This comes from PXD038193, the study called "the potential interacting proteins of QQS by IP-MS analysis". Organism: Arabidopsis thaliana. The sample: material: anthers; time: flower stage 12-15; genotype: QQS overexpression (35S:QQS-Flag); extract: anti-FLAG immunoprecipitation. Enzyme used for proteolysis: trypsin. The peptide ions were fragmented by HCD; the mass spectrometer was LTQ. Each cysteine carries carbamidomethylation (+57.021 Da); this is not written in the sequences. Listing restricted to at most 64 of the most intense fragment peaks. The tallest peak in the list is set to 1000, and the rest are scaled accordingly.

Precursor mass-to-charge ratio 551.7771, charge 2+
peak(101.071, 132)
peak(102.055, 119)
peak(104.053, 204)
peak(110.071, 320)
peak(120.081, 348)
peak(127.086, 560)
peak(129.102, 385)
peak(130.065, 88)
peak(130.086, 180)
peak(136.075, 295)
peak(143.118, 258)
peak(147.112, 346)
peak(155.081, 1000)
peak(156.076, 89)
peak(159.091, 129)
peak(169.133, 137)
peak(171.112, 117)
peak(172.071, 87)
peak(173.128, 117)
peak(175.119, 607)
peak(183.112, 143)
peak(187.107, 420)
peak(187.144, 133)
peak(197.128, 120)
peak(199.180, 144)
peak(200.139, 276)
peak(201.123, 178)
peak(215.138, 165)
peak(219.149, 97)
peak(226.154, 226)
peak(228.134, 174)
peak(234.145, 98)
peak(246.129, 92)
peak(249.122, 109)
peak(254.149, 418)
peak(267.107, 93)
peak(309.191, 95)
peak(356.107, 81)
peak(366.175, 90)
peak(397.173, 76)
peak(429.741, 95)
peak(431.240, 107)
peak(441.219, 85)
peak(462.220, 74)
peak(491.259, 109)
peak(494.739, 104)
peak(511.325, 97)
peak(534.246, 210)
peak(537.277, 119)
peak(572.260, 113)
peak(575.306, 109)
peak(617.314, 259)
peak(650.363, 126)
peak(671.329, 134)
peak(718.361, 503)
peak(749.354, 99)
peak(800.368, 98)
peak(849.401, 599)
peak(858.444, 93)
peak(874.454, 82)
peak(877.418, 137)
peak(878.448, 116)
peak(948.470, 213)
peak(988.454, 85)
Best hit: GPVMTWQQR, probability 99%
Modified residues: none
Calculated mass: 1101.5389 Da
Matched intensity: 40%
Bonds covered: 6 of 8
Order not shown by the fragments: G1-P2, W6-Q7
Fragment ions:
peak(101.071, 132) immonium Q
peak(102.055, 119) none
peak(104.053, 204) immonium M
peak(110.071, 320) none
peak(120.081, 348) none
peak(127.086, 560) a2
peak(129.102, 385) none
peak(130.065, 88) none
peak(130.086, 180) none
peak(136.075, 295) none
peak(143.118, 258) none
peak(147.112, 346) none
peak(155.081, 1000) b2
peak(156.076, 89) none
peak(159.091, 129) immonium W
peak(169.133, 137) none
peak(171.112, 117) none
peak(172.071, 87) none
peak(173.128, 117) none
peak(175.119, 607) y1
peak(183.112, 143) none
peak(187.107, 420) none
peak(187.144, 133) none
peak(197.128, 120) none
peak(199.180, 144) none
peak(200.139, 276) none
peak(201.123, 178) none
peak(215.138, 165) none
peak(219.149, 97) none
peak(226.154, 226) a3
peak(228.134, 174) none
peak(234.145, 98) none
peak(246.129, 92) none
peak(249.122, 109) none
peak(254.149, 418) b3
peak(267.107, 93) none
peak(309.191, 95) none
peak(356.107, 81) none
peak(366.175, 90) none
peak(397.173, 76) none
peak(429.741, 95) none
peak(431.240, 107) none
peak(441.219, 85) none
peak(462.220, 74) none
peak(491.259, 109) none
peak(494.739, 104) none
peak(511.325, 97) none
peak(534.246, 210) none
peak(537.277, 119) none
peak(572.260, 113) none
peak(575.306, 109) none
peak(617.314, 259) y4
peak(650.363, 126) none
peak(671.329, 134) none
peak(718.361, 503) y5
peak(749.354, 99) none
peak(800.368, 98) b7
peak(849.401, 599) y6
peak(858.444, 93) none
peak(874.454, 82) none
peak(877.418, 137) none
peak(878.448, 116) none
peak(948.470, 213) y7
peak(988.454, 85) none